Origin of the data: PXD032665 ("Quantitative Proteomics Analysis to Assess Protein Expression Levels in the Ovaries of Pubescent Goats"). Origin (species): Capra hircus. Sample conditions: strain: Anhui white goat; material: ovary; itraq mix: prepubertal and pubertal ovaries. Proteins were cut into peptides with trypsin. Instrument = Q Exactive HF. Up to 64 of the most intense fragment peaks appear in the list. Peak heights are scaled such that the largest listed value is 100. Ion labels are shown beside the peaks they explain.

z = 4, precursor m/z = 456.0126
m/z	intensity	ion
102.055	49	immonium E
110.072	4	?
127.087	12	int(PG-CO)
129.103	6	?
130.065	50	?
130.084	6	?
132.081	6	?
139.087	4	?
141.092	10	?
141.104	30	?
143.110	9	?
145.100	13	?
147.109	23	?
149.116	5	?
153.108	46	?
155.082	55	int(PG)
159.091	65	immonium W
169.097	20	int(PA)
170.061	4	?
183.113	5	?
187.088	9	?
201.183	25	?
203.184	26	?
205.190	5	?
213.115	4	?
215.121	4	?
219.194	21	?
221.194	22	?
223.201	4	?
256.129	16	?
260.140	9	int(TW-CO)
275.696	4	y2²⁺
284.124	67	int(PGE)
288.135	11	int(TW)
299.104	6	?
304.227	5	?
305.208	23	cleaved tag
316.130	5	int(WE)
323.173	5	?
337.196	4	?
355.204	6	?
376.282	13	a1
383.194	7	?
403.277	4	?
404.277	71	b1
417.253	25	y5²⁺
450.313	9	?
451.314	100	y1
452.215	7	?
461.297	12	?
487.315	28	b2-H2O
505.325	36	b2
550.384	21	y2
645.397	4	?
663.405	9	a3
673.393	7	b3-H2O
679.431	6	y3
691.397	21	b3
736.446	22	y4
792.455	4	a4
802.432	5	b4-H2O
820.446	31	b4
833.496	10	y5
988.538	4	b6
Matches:
#1 [iTRAQ8plex]-VTWEPAPGEVK[iTRAQ8plex], near certain
Modifications: an iTRAQ 8-plex tag on the N-terminus and an iTRAQ 8-plex tag on K11 | Chemical formula: C70[13C]14H133N19[15N]2O23 | Matched intensity: 63% | Neutral mass: 1820.021 Da